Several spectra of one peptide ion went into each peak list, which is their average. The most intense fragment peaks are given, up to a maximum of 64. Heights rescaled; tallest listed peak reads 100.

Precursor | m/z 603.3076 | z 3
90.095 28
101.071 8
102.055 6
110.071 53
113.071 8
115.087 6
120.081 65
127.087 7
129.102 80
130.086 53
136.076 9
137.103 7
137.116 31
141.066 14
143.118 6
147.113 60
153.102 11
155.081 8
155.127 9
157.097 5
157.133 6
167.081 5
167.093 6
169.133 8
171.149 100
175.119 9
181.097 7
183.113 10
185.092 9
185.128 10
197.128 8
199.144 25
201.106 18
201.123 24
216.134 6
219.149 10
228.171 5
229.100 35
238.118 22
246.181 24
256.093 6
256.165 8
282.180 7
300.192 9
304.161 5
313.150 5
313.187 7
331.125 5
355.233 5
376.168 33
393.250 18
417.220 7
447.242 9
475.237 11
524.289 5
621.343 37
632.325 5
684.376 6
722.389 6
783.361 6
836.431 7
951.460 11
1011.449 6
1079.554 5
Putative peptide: VVM[Carbamidomethyl]TGPSKDNTPMFVK
Reliability: medium
Close rivals: [Carbamidomethyl]-VVMTGPSKDNTPMFVK, very low
The doubt is over which residue is modified.
From protein: Glyceraldehyde-3-phosphate dehydrogenase A (gapA, P0A9B2) | Protein positions: 117-132 | Organism: Escherichia coli
Annotated peaks (top candidate):
  147.11 y1
  246.18 y2
  393.25 y3
  197.13 y3++
  524.29 y4
  621.34 y5
  722.39 y6
  836.43 y7
  951.46 y8
  1079.55 y9
  632.33 y11++
  199.14 b2
  129.10 y1-H2O
  130.09 y1-NH3
  228.17 y2-H2O
  171.15 a2
  127.09 int. GP-CO
  155.08 int. GP
  157.10 int. PS-CO
  167.08 int. PS-H2O
  185.09 int. PS
  201.11 int. PM-CO
  216.13 int. SK
  229.10 int. PM
  313.15 int. NTP
  313.19 int. PSK
  331.13 int. DNT
  376.17 int. PMF
  475.24 int. PMFV
  120.08 imm F

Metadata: The sample analysed here came from Escherichia coli. Fragmentation | HCD.